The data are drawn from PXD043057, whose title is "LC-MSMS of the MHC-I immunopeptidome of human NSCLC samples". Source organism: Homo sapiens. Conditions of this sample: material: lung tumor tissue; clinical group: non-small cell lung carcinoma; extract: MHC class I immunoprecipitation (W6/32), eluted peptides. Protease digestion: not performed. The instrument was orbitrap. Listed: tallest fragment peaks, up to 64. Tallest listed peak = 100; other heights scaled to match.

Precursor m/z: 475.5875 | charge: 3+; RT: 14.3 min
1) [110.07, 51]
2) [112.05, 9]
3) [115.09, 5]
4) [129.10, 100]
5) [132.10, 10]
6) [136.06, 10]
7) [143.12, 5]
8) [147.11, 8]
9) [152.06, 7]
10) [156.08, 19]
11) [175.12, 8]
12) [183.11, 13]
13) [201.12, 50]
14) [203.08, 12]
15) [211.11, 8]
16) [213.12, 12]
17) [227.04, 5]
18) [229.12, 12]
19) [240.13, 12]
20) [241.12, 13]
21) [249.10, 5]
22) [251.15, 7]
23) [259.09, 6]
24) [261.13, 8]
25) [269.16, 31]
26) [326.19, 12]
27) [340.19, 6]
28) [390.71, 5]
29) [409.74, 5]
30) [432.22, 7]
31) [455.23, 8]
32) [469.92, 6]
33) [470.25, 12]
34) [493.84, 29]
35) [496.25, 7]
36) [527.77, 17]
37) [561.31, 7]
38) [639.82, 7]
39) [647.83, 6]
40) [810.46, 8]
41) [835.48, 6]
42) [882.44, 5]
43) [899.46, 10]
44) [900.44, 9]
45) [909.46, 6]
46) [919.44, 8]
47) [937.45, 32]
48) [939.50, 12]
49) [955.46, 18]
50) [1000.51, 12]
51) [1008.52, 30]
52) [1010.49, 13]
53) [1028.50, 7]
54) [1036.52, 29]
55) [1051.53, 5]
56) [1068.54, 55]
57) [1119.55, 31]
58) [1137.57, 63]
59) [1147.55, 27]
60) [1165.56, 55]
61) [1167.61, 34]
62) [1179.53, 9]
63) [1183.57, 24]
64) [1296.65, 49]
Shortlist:
1. KEVEEERKQHL [very high]
Modified residues: none
Intensity explained: 29%
Cleavages seen: 8 of 10
From protein: DNA repair protein RAD50 (RAD50, Q92878)
Taxon: Homo sapiens
Residues whose order the peaks leave open: E6-R7, K8-Q9
Fragment annotation: 110.07 is imm. H; 132.10 is y1; 240.13 is b2-H2O; 241.12 is b2-NH3; 251.15 is y2-H2O; 269.16 is y2; 340.19 is b3-NH3; 469.92 is parent-NH3^3; 470.25 is y7^2; 639.82 is y10-H2O^2; 810.46 is y6; 882.44 is b7-H2O; 900.44 is b7; 939.50 is y7; 1068.54 is y8; 1167.61 is y9; 1296.65 is y10